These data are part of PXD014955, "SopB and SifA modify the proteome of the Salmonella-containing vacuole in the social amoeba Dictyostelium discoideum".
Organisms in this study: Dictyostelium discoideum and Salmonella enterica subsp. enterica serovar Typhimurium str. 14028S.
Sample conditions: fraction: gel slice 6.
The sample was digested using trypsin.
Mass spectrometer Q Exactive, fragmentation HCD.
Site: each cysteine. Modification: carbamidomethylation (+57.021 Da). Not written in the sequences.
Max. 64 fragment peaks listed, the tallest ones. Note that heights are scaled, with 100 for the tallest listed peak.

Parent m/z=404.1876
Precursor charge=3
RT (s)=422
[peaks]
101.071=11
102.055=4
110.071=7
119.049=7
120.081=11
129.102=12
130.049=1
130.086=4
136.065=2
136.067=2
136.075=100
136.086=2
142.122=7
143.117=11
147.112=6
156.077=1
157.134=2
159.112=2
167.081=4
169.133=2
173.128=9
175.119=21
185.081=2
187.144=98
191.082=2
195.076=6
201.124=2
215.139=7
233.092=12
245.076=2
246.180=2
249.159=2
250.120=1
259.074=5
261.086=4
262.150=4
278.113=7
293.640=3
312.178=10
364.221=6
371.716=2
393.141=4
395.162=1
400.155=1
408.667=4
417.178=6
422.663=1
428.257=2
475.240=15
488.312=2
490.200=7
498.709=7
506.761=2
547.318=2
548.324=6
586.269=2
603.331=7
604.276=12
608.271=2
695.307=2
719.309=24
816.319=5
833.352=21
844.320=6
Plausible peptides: {"TIYNDEYHR": "99%"}
Modifications: none
Calculated monoisotopic mass: 1209.5415 Da
Mass error: -0.4 ppm
Share of listed intensity explained: 65%
Backbone bonds with an ion: 6 of 8
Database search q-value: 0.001
Protein match: AMP-dependent synthetase/ligase domain-containing protein (DDB_G0284963, Q54NV9)
Ion assignments: {"102.055": "immonium E", "110.071": "immonium H", "136.075": "immonium Y", "175.119": "y(1)", "187.144": "a(2)", "215.139": "b(2)", "245.076": "int. DE", "250.120": "int. YN-CO", "278.113": "int. YN", "293.640": "y(4)-H2O++", "312.178": "y(2)", "393.141": "int. YND", "408.667": "y(6)-NH3++", "417.178": "y(6)++", "475.240": "y(3)", "490.200": "y(7)-NH3++", "498.709": "y(7)++", "586.269": "y(4)-H2O", "719.309": "y(5)", "816.319": "y(6)-NH3", "833.352": "y(6)"}